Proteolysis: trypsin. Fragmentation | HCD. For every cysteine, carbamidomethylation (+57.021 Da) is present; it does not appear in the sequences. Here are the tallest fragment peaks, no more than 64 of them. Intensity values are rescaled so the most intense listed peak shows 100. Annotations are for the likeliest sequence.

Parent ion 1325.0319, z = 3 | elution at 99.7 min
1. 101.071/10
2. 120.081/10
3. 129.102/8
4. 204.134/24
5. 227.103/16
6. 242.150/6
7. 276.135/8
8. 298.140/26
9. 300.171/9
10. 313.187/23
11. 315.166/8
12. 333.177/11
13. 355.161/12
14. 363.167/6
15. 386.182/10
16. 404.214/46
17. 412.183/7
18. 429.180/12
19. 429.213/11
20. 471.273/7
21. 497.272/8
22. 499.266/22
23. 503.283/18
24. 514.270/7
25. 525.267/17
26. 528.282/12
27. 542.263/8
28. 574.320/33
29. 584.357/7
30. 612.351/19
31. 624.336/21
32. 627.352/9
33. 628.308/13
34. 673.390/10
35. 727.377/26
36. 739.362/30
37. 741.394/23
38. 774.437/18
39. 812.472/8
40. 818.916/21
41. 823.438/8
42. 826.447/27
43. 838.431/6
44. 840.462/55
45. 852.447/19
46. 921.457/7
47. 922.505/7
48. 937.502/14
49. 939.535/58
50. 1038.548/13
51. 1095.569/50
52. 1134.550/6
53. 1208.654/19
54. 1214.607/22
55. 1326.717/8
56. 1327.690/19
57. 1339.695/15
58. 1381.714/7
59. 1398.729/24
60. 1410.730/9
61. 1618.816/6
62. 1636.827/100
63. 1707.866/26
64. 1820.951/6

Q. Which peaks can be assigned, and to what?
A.
204.134 y2
333.177 y3
404.214 y4
503.283 y5
574.320 y6
673.390 y7
774.437 y8
937.502 y9
1038.548 y10
1095.569 y11
1208.654 y12
1339.695 y13
1410.730 y14
1636.827 y16
818.916 y16 2+
1707.866 y17
1820.951 y18
313.187 b3
499.266 b4
612.351 b5
741.394 b6
840.462 b7
939.535 b8
129.102 y1-H2O
315.166 y3-H2O
1618.816 y16-H2O
823.438 b7-NH3
922.505 b8-NH3
471.273 a4
584.357 a5
812.472 a7
227.103 int. PE
242.150 int. QL
276.135 int. FQ
298.140 int. APE
300.171 int. WL
355.161 int. PEQ
363.167 int. SFQ
386.182 int. AQW
412.183 int. PEQG
429.180 int. PEAM
429.213 int. WLE
525.267 int. PEQGI
528.282 int. WLEV
542.263 int. PEAML
624.336 int. PEQGIV
101.071 immonium Q
120.081 immonium F

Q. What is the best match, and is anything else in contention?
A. {"IAQWLEVVPEQGIVDLSFQLAPEAMLGTYTVAVAEGK": "99%"}

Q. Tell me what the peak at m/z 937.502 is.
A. The signal at m/z 937.502 is annotated y9: the last 9 residues (YTVAVAEGK), charge 1+.

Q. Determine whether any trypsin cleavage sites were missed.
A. Zero missed sites.

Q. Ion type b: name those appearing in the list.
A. b3, b4, b5, b6, b7 and b8.